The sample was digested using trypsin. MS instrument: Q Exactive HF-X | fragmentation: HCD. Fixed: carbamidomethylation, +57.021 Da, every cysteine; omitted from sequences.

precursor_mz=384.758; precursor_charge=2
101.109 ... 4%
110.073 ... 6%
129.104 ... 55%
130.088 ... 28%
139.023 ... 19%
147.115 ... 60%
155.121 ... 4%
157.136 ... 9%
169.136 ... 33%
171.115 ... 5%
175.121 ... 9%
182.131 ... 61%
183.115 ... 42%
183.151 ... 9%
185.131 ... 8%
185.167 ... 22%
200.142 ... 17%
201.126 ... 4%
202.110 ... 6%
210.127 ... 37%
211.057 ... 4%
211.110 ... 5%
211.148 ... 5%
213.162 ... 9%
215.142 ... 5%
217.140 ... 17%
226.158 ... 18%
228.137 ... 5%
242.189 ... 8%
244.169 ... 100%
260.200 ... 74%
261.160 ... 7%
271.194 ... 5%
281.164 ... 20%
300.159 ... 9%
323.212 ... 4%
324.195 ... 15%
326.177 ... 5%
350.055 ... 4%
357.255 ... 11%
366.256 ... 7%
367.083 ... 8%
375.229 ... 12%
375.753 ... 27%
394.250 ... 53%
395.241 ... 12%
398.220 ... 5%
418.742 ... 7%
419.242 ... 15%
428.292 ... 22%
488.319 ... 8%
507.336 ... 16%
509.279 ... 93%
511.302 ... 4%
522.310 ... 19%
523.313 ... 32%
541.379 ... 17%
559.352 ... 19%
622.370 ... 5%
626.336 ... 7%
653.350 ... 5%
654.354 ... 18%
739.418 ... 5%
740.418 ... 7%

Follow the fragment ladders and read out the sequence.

The neutral mass of the precursor (m/z 384.758, 2+) is 767.501 Da.

The y series is read from the C-terminus and starts from water plus a proton (19.018):
y1 147.115: +128.097 = K
y2 244.169: +97.054 = P
y3 357.255: +113.086 = L/I
y4 428.292: +71.037 = A
y5 541.379: +113.087 = L/I
Gap from the last y ion to MH+: 227.13 = a gap that fits A + R, or L/I + N, or Q + V (order open)

Reading, N- to C-terminus: [227.13]LALPK (unresolved stretches are given as masses). Any L could be I.

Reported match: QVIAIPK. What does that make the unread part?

227.13 Da is QV, whose residues add up to 227.127.
Whole peptide: calculated 767.491 Da, measured 767.501.

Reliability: 0.99
Fragment matches: 244.169 y2; 147.115 y1; 129.104 y1-H2O; 394.250 b4-H2O; 210.127 b2-H2O; 130.088 y1-NH3; 375.753 precursor-H2O^2; 428.292 y4; 226.158 y2-H2O; 541.379 y5; 200.142 a2; 507.336 b5-H2O; 324.195 b3-NH3; 357.255 y3; 211.110 b2-NH3; 271.194 y5^2; 228.137 b2; 323.212 b3-H2O; 101.109 immonium K